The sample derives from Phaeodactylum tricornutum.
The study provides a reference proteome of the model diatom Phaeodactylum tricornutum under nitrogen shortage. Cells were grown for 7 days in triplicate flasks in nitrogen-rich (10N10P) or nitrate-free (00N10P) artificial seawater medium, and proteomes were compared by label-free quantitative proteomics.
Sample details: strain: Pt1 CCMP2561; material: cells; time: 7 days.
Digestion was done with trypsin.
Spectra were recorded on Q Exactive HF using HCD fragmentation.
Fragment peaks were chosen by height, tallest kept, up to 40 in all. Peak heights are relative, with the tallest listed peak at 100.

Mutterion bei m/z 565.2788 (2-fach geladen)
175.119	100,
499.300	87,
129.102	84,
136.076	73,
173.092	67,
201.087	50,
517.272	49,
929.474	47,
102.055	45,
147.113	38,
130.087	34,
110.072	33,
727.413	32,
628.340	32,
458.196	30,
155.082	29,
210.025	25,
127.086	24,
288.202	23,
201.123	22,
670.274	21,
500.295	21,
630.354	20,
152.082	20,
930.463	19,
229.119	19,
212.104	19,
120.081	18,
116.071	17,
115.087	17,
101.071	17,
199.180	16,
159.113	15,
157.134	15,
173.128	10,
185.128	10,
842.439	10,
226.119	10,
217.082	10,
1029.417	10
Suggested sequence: AESDVEPNLR 99%
Formula: C46H76N14O19 | Calculated monoisotopic mass: 1128.5411 Da | Precursor mass error: +1.7 ppm | Intensity explained: 40% | Bond coverage: 7 of 9 | Organism: Phaeodactylum tricornutum
Matched peaks:
  175.119 y1
  288.202 y2
  499.300 y4
  628.340 y5
  727.413 y6
  842.439 y7
  929.474 y8
  201.087 b2
  173.092 a2
  102.055 immonium E